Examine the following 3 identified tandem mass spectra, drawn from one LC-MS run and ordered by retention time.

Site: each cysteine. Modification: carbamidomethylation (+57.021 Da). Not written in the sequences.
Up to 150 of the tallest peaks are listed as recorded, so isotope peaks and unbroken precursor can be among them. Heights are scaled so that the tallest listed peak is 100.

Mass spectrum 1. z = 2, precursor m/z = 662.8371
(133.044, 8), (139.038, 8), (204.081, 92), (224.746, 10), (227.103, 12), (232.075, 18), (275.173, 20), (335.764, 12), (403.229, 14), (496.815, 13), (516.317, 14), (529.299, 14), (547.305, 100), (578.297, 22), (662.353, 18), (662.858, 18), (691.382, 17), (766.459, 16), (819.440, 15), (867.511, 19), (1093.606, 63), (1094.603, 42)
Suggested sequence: CAPETHLIQAGK, 99%
Matched peaks: a1 = 133.044 | a2 = 204.081 | int PE = 227.103 | b2 = 232.075 | y3 = 275.173 | y4 = 403.229 | y5 = 516.317 | y10^2 = 547.305 | int PETHL = 578.297 | int PETHLI = 691.382 | y7 = 766.459 | y8 = 867.511 | y10 = 1093.606 | y10 isotope = 1094.603

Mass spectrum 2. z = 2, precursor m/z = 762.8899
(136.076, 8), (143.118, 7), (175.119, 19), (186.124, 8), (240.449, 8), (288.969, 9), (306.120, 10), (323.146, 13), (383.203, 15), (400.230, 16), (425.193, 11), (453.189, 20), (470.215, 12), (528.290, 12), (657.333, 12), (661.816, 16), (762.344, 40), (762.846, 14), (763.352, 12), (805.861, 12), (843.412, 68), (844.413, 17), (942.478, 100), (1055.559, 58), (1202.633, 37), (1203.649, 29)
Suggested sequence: QGHFIVWEGAPGAR, 99%
Matched peaks: y1 = 175.119 | b3-17 = 306.120 | b3 = 323.146 | y4-17 = 383.203 | y4 = 400.230 | b4-17 = 453.189 | b4 = 470.215 | y6 = 528.290 | y7 = 657.333 | y8 = 843.412 | y8 isotope = 844.413 | y9 = 942.478 | y10 = 1055.559 | y11 = 1202.633

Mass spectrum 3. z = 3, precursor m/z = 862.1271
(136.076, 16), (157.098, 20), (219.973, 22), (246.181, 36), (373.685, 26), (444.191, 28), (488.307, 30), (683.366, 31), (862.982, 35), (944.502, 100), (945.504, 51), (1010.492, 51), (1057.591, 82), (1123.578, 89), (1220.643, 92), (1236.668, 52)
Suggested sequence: SPTGPLDRDALLQYLEQQALEVK, 90%
Matched peaks: imm. Y = 136.076 | a2 = 157.098 | y2 = 246.181 | y4 = 488.307 | y8 = 944.502 | y8 isotope = 945.504 | b10 = 1010.492 | y9 = 1057.591 | b11 = 1123.578 | y10 = 1220.643 | b12 = 1236.668

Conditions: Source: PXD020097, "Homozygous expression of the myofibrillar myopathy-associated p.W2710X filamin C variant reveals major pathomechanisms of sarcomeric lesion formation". This sample is of Mus musculus origin. Conditions of this sample: material: soleus muscle fiber sarcoplasm, laser-microdissected; extract: tryptic digest. The sample was digested using trypsin. Instrument used: Q Exactive.